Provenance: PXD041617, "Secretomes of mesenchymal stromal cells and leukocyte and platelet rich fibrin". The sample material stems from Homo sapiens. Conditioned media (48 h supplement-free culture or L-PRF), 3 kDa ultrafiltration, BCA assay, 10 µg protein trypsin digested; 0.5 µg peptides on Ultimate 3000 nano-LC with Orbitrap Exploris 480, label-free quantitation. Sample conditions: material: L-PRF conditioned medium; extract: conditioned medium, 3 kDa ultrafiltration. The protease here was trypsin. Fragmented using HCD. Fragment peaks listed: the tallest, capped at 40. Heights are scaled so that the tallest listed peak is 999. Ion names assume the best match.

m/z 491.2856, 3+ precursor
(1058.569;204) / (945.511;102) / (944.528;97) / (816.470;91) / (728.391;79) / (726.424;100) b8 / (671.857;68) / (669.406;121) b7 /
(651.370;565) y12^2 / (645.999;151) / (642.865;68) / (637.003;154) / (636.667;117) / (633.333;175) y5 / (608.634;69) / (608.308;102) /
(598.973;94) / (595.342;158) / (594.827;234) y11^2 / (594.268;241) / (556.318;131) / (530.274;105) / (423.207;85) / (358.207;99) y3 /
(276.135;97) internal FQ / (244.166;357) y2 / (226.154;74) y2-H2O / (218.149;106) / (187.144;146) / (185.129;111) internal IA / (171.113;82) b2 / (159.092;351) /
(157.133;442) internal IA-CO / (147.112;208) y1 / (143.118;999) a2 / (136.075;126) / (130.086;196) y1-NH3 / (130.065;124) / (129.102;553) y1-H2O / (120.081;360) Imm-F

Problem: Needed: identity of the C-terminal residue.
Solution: K (lysine).

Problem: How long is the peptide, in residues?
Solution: Residues: 14.

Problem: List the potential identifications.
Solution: GIIARSAGLFQNPK
Match confidence: 99%

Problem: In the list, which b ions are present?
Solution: b2, b7 and b8.

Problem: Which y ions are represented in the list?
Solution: y1, y2, y3, y5, y11 and y12.